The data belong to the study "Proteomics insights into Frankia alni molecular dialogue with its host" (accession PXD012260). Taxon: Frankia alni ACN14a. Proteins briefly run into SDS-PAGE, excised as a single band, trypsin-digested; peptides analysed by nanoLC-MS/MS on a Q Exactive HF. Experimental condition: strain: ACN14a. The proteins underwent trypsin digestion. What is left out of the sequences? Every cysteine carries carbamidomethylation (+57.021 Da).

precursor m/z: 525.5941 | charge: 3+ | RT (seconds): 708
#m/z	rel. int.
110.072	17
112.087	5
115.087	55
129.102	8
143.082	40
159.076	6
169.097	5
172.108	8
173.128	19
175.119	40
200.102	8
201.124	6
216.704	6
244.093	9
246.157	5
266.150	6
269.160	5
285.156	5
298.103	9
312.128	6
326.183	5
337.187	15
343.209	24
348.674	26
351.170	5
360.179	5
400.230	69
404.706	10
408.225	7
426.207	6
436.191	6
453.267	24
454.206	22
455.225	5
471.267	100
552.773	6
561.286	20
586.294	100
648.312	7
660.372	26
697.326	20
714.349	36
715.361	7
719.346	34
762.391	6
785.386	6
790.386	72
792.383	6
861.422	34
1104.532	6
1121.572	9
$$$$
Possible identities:
#1 AASSHPPAAAQDAGPAR, 0.99
Chemical formula: C65H103N23O23; Matched intensity: 87%; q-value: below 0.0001; Organism: Frankia alni; Observed mass: 1573.760 Da; Residues the ladder does not order: S3-H5
Annotation: 110.072 = immonium H; 112.087 = immonium R-NH3; 115.087 = a2; 143.082 = b2; 159.076 = internal AS; 169.097 = internal PA; 172.108 = y3²⁺; 175.119 = y1; 200.102 = internal AQ; 244.093 = internal QD; 246.157 = y2; 266.150 = internal PPA; 312.128 = internal SSH; 326.183 = y3-NH3; 337.187 = internal PPAA; 343.209 = y3; 348.674 = y7-H2O²⁺; 351.170 = b8-H2O²⁺; 360.179 = b8²⁺; 400.230 = y4; 408.225 = internal PPAAA; 426.207 = a5; 436.191 = b5-H2O; 454.206 = b5; 455.225 = y10-H2O²⁺; 471.267 = y5; 552.773 = y12-NH3²⁺; 561.286 = y12²⁺; 586.294 = y6; 648.312 = b7; 697.326 = y7-NH3; 714.349 = y7; 719.346 = b8; 762.391 = a9; 785.386 = y8; 790.386 = b9; 861.422 = b10; 1104.532 = y12-NH3; 1121.572 = y12